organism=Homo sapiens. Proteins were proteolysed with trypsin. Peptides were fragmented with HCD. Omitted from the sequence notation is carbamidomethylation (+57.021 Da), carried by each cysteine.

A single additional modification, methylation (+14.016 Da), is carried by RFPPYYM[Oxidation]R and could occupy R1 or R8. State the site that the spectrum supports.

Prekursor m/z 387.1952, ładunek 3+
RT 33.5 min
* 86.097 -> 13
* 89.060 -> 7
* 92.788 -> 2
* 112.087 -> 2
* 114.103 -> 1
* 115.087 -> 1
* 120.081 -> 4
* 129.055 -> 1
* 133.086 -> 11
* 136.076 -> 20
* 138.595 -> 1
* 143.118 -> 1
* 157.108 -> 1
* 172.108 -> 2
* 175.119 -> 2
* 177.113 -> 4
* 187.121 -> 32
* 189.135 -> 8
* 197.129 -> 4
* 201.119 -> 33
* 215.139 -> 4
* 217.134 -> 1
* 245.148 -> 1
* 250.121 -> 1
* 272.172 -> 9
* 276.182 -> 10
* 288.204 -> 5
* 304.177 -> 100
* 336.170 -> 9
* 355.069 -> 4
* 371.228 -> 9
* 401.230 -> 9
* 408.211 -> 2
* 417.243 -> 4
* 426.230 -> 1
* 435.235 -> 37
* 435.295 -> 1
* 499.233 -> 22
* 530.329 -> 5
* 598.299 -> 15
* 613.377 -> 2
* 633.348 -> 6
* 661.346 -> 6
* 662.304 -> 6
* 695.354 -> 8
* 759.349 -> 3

R8 carries the modification: RFPPYYM[Oxidation]R[Methyl]. b3++ at 201.119, b2 at 304.177 and y3 at 499.233 will fit R8 but will not fit R1.

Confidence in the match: almost certain
Fragment annotation:
112.087	imm. R-NH3
120.081	imm. F
136.076	imm. Y
172.108	y1-NH3
189.135	y1
201.119	b3++
250.121	y3++
272.172	y2-CH4SO
276.182	a2
304.177	b2
336.170	y2
401.230	b3
435.235	y3-CH4SO
499.233	y3
598.299	y4-CH4SO
633.348	a5
661.346	b5
662.304	y4
695.354	y5-CH4SO
759.349	y5